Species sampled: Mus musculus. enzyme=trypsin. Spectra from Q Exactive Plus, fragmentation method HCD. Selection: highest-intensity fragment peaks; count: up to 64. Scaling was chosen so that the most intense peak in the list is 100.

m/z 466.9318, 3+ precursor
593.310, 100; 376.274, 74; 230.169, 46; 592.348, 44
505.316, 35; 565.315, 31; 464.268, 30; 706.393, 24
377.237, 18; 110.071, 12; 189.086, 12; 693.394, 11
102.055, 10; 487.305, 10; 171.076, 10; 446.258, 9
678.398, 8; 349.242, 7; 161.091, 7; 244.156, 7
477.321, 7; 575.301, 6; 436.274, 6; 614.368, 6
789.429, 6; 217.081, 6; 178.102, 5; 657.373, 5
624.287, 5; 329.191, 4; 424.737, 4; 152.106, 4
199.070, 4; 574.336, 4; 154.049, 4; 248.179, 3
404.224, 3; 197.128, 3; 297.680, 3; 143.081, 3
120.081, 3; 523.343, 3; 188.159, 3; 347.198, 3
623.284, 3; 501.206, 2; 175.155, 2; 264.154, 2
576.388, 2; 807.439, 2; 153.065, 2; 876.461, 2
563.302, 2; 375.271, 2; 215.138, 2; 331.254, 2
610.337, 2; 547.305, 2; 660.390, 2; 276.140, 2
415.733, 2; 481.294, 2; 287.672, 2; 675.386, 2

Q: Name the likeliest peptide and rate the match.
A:
1. [TMT6plex]-FSELTSEK[TMT6plex], probability 0.99

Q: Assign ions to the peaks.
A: Imm-E = 102.055, Imm-F = 120.081, internal-TS-CO = 161.091, internal-TS-H2O = 171.076, internal-TS = 189.086, internal-LT-H2O = 197.128, internal-SE-H2O = 199.070, internal-LT = 215.138, internal-SE = 217.081, whole tag = 230.169, y2-H2O++ = 244.156, y3-H2O++ = 287.672, y4++ = 347.198, a1 = 349.242, y1 = 376.274, b1 = 377.237, a2 = 436.274, b2-H2O = 446.258, b2 = 464.268, y2-H2O = 487.305, y2 = 505.316, a3 = 565.315, y3-H2O = 574.336, b3-H2O = 575.301, y3 = 592.348, b3 = 593.310, y4-H2O = 675.386, a4 = 678.398, y4 = 693.394, b4 = 706.393, b5-H2O = 789.429, b5 = 807.439, b6-H2O = 876.461

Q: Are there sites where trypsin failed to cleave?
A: No missed cleavages.

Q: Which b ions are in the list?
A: b1, b2, b3, b4 and b5.

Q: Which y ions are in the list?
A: y1, y2, y3 and y4.

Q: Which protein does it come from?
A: T-complex protein 1 subunit epsilon (Cct5, P80316), residues 345 to 352.